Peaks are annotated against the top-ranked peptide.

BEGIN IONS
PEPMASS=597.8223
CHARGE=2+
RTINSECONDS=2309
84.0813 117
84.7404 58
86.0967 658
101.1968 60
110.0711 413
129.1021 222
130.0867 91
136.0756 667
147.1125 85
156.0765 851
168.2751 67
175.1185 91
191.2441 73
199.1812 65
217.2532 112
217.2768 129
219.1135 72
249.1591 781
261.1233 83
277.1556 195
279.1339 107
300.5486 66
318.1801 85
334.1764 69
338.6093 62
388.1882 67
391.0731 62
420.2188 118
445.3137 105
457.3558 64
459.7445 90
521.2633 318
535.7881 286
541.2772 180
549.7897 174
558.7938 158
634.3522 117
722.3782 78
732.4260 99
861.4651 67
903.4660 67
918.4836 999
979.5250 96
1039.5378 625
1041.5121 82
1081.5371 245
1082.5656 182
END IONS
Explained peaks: {"147.11": "y1 +K", "445.31": "y4 +AVK", "732.43": "y7 +SAE", "861.47": "y8 +E", "918.48": "y9 +G", "459.74": "y9 2+", "1081.54": "y10 +Y", "541.28": "y10 2+", "277.16": "b2 +IY", "334.18": "b3 +G", "129.10": "y1-H2O", "130.09": "y1-NH3", "249.16": "a2", "84.08": "immonium K-NH3", "86.10": "immonium L/I", "136.08": "immonium Y"}
Best candidate: IYGESAEAVKK (0.99)
PTMs: none
Chemical formula: C53H87N13O18
Mass error: +0.7 ppm
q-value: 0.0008
Source protein: RNA-binding protein FXR1 (Fxr1, Q61584)
Residues the ladder does not order: S5-E7, A8-K10

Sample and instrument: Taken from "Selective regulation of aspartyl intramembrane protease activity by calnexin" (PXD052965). Source species: Mus musculus. The study characterises the in vivo interactome of the testis-specific intramembrane protease SPPL2c. SPPL2c complexes were immunoprecipitated with anti-SPPL2c beads from testis lysates of wild type and SPPL2c-deficient mice and analysed by label-free LC-MS/MS to find co-purified partners. Recorded for this sample: material: testis; treatment: immunoprecipitation with anti-SPPL2c beads; extract: 0.5% DDM lysate, on-bead tryptic digest. The peptides come from proteins digested with trypsin. Analysis was carried out on Q Exactive HF.